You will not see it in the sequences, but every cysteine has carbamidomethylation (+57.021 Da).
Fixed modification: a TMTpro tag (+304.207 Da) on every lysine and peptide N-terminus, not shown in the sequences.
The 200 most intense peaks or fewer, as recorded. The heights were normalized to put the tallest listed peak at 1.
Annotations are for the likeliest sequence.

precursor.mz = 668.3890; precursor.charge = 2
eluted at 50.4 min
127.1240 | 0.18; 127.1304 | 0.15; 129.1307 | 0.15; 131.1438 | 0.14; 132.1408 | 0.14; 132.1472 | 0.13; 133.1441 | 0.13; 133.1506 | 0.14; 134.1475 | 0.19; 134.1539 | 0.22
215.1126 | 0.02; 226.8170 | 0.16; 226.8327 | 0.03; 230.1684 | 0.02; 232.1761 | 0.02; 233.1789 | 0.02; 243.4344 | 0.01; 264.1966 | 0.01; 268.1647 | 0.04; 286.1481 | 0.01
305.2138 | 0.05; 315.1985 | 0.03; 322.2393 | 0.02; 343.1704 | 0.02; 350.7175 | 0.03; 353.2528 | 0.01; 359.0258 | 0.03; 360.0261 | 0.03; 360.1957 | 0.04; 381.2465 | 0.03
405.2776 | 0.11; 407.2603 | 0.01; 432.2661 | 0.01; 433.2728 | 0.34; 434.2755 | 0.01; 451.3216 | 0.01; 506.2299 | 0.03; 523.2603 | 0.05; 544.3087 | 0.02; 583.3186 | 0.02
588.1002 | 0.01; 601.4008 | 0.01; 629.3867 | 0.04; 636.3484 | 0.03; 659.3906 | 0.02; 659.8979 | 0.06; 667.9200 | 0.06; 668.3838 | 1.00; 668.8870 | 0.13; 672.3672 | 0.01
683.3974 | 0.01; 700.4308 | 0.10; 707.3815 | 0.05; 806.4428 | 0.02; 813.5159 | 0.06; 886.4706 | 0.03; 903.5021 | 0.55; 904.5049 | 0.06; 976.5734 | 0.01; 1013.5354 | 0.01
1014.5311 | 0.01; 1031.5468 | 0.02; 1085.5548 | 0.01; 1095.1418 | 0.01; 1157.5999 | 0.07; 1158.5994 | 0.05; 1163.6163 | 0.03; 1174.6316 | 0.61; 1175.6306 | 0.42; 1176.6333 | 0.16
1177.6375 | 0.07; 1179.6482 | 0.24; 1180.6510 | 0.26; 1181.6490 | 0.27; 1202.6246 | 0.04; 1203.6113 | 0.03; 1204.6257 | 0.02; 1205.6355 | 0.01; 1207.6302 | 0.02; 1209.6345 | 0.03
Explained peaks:
- 127.1240: reporter
- 127.1304: reporter
- 129.1307: reporter
- 131.1438: reporter
- 132.1408: reporter
- 132.1472: reporter
- 133.1441: reporter
- 133.1506: reporter
- 134.1475: reporter
- 134.1539: reporter
- 215.1126: y2-NH3
- 268.1647: PVA internal
- 286.1481: y3-NH3
- 305.2138: tag ion
- 343.1704: y4-NH3
- 360.1957: y4
- 381.2465: PVAI internal
- 405.2776: a1
- 433.2728: b1
- 434.2755: b1 iso1
- 506.2299: y5-NH3
- 523.2603: y5
- 544.3087: PVAIY internal
- 601.4008: a3
- 629.3867: b3
- 636.3484: y6
- 659.3906: precursor-H2O++
- 668.3838: precursor++
- 668.8870: precursor++ iso1
- 683.3974: b4-NH3
- 700.4308: b4
- 707.3815: y7
- 806.4428: y8
- 813.5159: b5
- 886.4706: y9-NH3
- 903.5021: y9
- 904.5049: y9 iso1
- 976.5734: b6
Best hit: QPVAIYGAGR (very high)
Mods: only the fixed ones; Formula: C54[13C]7H99N15[15N]2O16; Calculated monoisotopic mass: 1334.7631 Da; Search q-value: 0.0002; Organism: Bdellovibrio bacteriovorus; Precursor neutral mass: 1334.763 Da; Order not shown by the fragments: G7-R10

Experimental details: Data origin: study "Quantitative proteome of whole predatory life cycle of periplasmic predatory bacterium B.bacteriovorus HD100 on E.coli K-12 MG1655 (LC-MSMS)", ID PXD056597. The sample was sourced from Bdellovibrio bacteriovorus HD100. Protease used: trypsin. Acquisition instrument: Orbitrap Fusion Lumos.